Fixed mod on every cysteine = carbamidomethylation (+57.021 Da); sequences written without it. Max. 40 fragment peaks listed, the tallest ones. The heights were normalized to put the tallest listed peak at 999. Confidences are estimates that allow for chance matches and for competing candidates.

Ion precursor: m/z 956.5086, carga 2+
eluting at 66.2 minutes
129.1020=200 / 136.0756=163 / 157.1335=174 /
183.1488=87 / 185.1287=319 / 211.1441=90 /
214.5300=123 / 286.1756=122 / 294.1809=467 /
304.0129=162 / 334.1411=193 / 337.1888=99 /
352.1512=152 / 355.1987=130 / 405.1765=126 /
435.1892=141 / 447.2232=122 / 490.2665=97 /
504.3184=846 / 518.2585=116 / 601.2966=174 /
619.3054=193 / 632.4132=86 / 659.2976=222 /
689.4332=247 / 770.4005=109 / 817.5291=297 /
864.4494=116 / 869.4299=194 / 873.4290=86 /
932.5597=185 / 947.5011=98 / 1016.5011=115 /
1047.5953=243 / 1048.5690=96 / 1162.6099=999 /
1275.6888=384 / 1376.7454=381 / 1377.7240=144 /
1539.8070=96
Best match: IATSYTIN[Deamidated]DDKGKPIFK
Estimated confidence: confident
Precursor error: +1.9 ppm
Matched intensity: 77%
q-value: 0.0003
Source protein: Outer membrane protein (HCBAA847_1133, A0AAI8QH29)
Organism: Helicobacter cinaedi
Order not shown by the fragments: I1-A2, P14-I15, F16-K17
Annotated peaks: y2 (294.1809), y4 (504.3184), y5 (632.4132), y6 (689.4332), y7 (817.5291), y8 (932.5597), y9 (1047.5953), y10 (1162.6099), y11 (1275.6888), y12 (1376.7454), y13 (1539.8070), y13²⁺ (770.4005), y15²⁺ (864.4494), b2 (185.1287), b3 (286.1756), y1-H2O (129.1020), b4-H2O (355.1987), b5-H2O (518.2585), b6-H2O (619.3054), a2 (157.1335), prec-H2O²⁺ (947.5011), PI-CO internal (183.1488), PI internal (211.1441), TSY-H2O internal (334.1411), TSY internal (352.1512), imm(Y) (136.0756)

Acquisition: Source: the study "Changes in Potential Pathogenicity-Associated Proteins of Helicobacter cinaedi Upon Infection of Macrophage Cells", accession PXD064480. Sample species: Helicobacter cinaedi CCUG 18818 = ATCC BAA-847. Conditions of this sample: strain: ATCC BAA-847. Digestion enzyme: trypsin. Spectrometer: Q Exactive HF.